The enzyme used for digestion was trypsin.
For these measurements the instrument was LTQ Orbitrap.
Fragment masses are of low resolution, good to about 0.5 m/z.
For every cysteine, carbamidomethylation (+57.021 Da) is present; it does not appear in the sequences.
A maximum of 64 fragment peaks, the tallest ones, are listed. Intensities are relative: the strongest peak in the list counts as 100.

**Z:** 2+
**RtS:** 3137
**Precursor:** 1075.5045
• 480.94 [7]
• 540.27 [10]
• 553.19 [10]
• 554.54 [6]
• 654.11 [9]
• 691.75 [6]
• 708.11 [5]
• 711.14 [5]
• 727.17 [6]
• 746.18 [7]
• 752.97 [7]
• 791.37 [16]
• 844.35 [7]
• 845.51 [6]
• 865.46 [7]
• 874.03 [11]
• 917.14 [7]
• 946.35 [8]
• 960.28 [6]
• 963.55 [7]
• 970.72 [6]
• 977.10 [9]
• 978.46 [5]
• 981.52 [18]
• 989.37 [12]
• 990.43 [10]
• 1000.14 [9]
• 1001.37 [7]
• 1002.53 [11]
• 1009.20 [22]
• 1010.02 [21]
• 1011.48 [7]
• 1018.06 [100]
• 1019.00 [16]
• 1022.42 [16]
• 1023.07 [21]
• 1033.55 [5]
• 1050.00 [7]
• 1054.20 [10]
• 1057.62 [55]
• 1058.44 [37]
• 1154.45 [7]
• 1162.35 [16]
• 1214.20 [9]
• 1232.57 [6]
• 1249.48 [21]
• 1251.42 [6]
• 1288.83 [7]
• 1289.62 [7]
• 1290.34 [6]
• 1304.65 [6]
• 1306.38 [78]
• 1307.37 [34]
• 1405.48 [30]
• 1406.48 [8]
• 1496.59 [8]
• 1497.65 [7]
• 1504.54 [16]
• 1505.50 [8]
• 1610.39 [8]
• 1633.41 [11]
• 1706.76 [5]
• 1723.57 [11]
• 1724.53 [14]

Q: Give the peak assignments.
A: y4 = 540.27; y5 = 654.11; y6 = 791.37; y7 = 977.10; y9 = 1162.35; y10 = 1249.48; y11 = 1306.38; y12 = 1405.48; y13 = 1504.54; y13^2+ = 752.97; y14 = 1633.41; y15^2+ = 874.03; y18^2+ = 989.37; y19^2+ = 1018.06; b9 = 844.35; b15 = 1496.59; b16 = 1610.39; b17 = 1723.57; b8-H2O = 727.17; b17-NH3 = 1706.76; y11 M+1 = 1307.37; y12 M+1 = 1406.48; b15 M+1 = 1497.65; y13 M+1 = 1505.50; b17 M+1 = 1724.53

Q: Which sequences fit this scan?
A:
#1 DGSGSIEVVGSGQWHNINCK[+6.0201] [99%]

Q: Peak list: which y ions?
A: y4, y5, y6, y7, y9, y10, y11, y12, y13, y14, y15, y18 and y19.

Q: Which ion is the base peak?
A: m/z 1018.06 is due to y19^2+, that is, the last 19 residues (GSGSIEVVGSGQWHNINCK), charge 2+.

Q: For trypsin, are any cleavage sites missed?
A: None present.